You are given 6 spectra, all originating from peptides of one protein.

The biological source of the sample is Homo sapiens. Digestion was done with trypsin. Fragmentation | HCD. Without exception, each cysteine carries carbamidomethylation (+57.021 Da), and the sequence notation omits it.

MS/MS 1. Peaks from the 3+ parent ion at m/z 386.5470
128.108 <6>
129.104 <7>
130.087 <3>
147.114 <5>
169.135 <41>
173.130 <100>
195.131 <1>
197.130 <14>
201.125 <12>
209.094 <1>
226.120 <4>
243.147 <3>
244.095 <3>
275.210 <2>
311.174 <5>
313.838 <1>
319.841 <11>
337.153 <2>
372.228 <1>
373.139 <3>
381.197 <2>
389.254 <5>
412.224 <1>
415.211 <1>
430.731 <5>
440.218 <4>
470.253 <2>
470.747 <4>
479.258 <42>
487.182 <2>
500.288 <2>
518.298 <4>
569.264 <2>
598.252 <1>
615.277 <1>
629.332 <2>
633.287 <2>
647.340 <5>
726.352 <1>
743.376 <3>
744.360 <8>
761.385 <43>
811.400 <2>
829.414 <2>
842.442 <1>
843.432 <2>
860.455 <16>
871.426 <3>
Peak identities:
a2+: 173.130
y6+: 761.385
y8++: 479.258
internal PV-CO: 169.135
y7+: 860.455
internal PV: 197.130
b2+: 201.125
y8+++: 319.841
y6-NH3+: 744.360
y1-H2O+: 129.104
y5+: 647.340
y7++: 430.731
y3+: 389.254
y1+: 147.114
internal PVN: 311.174
y4+: 518.298
y8-NH3++: 470.747
internal PVNE: 440.218
y1-NH3+: 130.087
internal NE: 244.095
internal NK: 243.147
internal NEE: 373.139
y6-H2O+: 743.376
y2+: 275.210
internal PVNEE: 569.264
y8-H2O++: 470.253
y7-NH3+: 843.432
y6++: 381.197
internal NEEN: 487.182
y4-H2O+: 500.288
y5-H2O+: 629.332
y3-NH3+: 372.228
y7-H2O+: 842.442
y3++: 195.131
Suggested sequence: SIPVNEENKK
Conf.: confident, 99%
Alternative assignments: none in contention

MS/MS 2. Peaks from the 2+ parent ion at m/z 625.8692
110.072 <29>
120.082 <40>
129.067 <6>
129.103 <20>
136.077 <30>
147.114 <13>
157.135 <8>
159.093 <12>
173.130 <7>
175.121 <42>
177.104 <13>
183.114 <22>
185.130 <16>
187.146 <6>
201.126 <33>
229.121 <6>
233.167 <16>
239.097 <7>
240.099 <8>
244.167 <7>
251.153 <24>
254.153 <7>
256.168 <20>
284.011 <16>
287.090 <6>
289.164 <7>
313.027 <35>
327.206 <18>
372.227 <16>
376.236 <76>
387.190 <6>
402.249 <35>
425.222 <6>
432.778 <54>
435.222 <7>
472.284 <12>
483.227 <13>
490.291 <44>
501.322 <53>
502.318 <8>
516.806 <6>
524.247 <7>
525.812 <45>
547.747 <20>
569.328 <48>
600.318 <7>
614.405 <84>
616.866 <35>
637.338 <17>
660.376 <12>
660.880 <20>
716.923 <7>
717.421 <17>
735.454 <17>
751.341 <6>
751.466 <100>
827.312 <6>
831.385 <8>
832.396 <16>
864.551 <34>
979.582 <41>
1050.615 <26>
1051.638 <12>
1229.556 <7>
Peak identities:
y6+: 751.466
y5+: 614.405
y6++: 376.236
y7++: 432.778
y4+: 501.322
y10++: 569.328
y9++: 525.812
y8++: 490.291
y1+: 175.121
y8+: 979.582
y3+: 402.249
precursor-H2O++: 616.866
y7+: 864.551
b2+: 201.126
imm(H): 110.072
y9+: 1050.615
internal LH: 251.153
b2-H2O+: 183.114
internal VLN: 327.206
b6+: 637.338
a3+: 244.167
b3-H2O+: 254.153
a2+: 173.130
y2+: 289.164
b4+: 387.190
internal N(+0.98)L: 229.121
Suggested sequence: LSAN(+0.98)LHLVLNR
Conf.: confident, 99%
Alternative assignments: none in contention

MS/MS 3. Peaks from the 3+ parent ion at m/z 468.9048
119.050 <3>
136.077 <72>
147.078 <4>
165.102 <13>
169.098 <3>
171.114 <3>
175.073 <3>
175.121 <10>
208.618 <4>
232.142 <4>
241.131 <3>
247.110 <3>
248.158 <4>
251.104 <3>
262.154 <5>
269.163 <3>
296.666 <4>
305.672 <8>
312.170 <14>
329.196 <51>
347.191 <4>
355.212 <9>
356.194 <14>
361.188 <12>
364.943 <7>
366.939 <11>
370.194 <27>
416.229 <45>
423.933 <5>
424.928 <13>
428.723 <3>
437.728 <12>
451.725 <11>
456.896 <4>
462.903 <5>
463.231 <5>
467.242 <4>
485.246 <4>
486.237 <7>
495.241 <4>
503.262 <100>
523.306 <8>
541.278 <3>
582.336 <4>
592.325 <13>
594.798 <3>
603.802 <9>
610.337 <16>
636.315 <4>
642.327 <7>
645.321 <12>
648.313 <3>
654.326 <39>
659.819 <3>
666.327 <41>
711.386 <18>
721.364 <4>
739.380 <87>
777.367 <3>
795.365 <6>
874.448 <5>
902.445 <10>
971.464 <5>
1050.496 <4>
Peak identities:
y5+: 503.262
b7+: 739.380
imm(Y): 136.077
y3+: 329.196
y4+: 416.229
y6+: 666.327
y12++: 654.326
b7++: 370.194
a7+: 711.386
b6+: 610.337
y3-NH3+: 312.170
y3++: 165.102
b6-H2O+: 592.325
b7-H2O++: 361.188
y12-H2O++: 645.321
b8++: 451.725
y1+: 175.121
b8+: 902.445
y11++: 603.802
b3+: 355.212
b5+: 523.306
b6++: 305.672
y5-NH3+: 486.237
y7+: 795.365
b5++: 262.154
precursor-H2O+++: 462.903
precursor-NH3+++: 463.231
a8+: 874.448
b9-H2O+: 971.464
y2+: 232.142
b6-H2O++: 296.666
y5-H2O+: 485.246
b7-H2O+: 721.364
y10+: 1050.496
y4++: 208.618
b9++: 495.241
internal SS-CO: 147.078
y6-H2O+: 648.313
y7-H2O+: 777.367
internal SS: 175.073
internal YS: 251.104
a2+: 171.114
internal PA: 169.098
y11-H2O++: 594.798
Suggested sequence: PTRPASEYSSPGR
Conf.: confident, 99%
Alternative assignments: none in contention

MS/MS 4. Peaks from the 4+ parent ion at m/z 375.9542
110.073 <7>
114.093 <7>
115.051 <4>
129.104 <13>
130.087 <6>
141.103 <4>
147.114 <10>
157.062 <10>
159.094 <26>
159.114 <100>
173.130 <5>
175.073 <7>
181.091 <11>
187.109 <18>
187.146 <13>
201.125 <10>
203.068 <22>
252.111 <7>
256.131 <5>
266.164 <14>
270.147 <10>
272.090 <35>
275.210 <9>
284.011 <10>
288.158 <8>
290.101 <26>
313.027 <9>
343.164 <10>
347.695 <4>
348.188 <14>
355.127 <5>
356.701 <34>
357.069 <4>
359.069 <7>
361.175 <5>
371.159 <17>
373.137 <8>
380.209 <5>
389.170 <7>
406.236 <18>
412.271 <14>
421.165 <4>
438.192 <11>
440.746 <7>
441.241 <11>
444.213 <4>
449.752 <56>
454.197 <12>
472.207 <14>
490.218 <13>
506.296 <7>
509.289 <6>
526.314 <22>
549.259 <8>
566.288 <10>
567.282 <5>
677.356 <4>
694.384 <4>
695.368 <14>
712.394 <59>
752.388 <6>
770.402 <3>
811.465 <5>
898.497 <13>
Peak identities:
internal SV-CO: 159.114
y5+: 712.394
y7++: 449.752
b3-H2O+: 272.090
y5++: 356.701
imm(W): 159.094
b3+: 290.101
b2+: 203.068
y4+: 526.314
internal SV: 187.109
y6++: 406.236
b4-H2O+: 371.159
y5-NH3+: 695.368
internal HK: 266.164
b5-H2O+: 472.207
y3+: 412.271
y5-NH3++: 348.188
b5+: 490.218
y7+: 898.497
y1-H2O+: 129.104
internal WNH: 438.192
y7-NH3++: 441.241
y1+: 147.114
internal VT: 201.125
internal SVT-H2O: 270.147
internal WNHK: 566.288
y2+: 275.210
internal SVT: 288.158
imm(H): 110.073
a2+: 175.073
internal NH: 252.111
y7-H2O++: 440.746
b4+: 389.170
y8++: 506.296
y4-NH3+: 509.289
y1-NH3+: 130.087
a4+: 361.175
y6+: 811.465
internal NHK: 380.209
internal VT-CO: 173.130
Suggested sequence: SDSVTISVWNHKK
Conf.: confident, 99%
Alternative assignments: none in contention

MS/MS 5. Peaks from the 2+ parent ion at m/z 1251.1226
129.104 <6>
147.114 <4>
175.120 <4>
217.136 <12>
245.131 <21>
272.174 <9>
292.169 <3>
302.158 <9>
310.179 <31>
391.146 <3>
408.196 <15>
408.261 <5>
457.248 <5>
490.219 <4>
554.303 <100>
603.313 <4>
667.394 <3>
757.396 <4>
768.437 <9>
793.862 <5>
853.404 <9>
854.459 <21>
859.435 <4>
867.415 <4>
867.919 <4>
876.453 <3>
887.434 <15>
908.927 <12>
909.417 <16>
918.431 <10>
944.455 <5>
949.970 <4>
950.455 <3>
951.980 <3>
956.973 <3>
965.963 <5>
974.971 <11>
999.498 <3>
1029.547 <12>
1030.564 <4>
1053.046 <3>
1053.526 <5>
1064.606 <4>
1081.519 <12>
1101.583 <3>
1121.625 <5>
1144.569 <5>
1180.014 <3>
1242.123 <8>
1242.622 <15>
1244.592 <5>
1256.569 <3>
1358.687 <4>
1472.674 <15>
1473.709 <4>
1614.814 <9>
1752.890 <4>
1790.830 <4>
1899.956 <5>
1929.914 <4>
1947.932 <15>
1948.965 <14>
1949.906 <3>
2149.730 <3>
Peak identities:
y4+: 554.303
y2+: 310.179
b2+: 245.131
b13+: 1472.674
b8+: 887.434
b18+: 1947.932
internal PFY: 408.196
precursor-NH3++: 1242.622
y9+: 1029.547
b17-H2O++: 908.927
a2+: 217.136
b10+: 1081.519
y14+: 1614.814
y6+: 768.437
b3+: 302.158
precursor-H2O++: 1242.123
y1-H2O+: 129.104
y3+: 457.248
y10+: 1144.569
b15++: 793.862
b9+: 944.455
a10+: 1053.526
b11+: 1244.592
a8+: 859.435
y1+: 147.114
y16++: 949.970
y15-NH3++: 867.919
b18-H2O+: 1929.914
b6+: 603.313
b16++: 867.415
y2-H2O+: 292.169
y5+: 667.394
y15++: 876.453
y17++: 999.498
Suggested sequence: IMGMAVFHGHYIDGGFTLPFYK
Conf.: confident, 99%
Alternative assignments: none in contention

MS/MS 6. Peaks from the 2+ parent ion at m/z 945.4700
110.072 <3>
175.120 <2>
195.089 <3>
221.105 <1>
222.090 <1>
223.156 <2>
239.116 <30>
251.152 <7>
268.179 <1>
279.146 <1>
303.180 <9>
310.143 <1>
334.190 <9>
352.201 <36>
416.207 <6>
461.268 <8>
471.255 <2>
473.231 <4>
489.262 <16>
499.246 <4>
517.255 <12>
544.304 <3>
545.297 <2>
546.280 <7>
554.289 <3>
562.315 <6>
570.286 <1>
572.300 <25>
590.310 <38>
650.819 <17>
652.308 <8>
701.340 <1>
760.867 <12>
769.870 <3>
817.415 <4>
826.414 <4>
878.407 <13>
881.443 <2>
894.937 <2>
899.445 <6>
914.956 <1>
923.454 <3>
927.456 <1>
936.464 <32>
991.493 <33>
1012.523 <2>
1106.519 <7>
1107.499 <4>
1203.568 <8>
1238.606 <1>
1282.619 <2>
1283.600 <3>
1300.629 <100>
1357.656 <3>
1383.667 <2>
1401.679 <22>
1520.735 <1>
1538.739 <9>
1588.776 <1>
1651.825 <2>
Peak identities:
y11+: 1300.629
b5+: 590.310
b3+: 352.201
y8+: 991.493
precursor-H2O++: 936.464
b2+: 239.116
b5-H2O+: 572.300
y12+: 1401.679
y11++: 650.819
b4+: 489.262
y7+: 878.407
y13-H2O++: 760.867
y13+: 1538.739
y2+: 303.180
b3-H2O+: 334.190
y5+: 652.308
y10+: 1203.568
a4+: 461.268
y9+: 1106.519
internal HL: 251.152
a5+: 562.315
b8+: 899.445
y14++: 826.414
y14-H2O++: 817.415
y13++: 769.870
imm(H): 110.072
y11-NH3+: 1283.600
b9+: 1012.523
y1+: 175.120
internal HL-CO: 223.156
b8-H2O+: 881.443
y11-H2O+: 1282.619
y12-H2O+: 1383.667
y15++: 894.937
y14+: 1651.825
b4-H2O+: 471.255
y12++: 701.340
y13-H2O+: 1520.735
internal PPD: 310.143
b2-H2O+: 221.105
Suggested sequence: THLHTPPDLPEGYEQR
Conf.: confident, 99%
Alternative assignments: none in contention

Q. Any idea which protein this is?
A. E3 ubiquitin-protein ligase SMURF2 (SMURF2, Q9HAU4).

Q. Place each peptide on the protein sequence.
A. SDSVTISVWNHKK (72-84), PTRPASEYSSPGR (188-200), THLHTPPDLPEGYEQR (245-260), LSANLHLVLNR (330-340), IMGMAVFHGHYIDGGFTLPFYK (489-510), SIPVNEENKK (570-579).

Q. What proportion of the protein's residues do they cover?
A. They account for 85 of the protein's 748 residues (11%).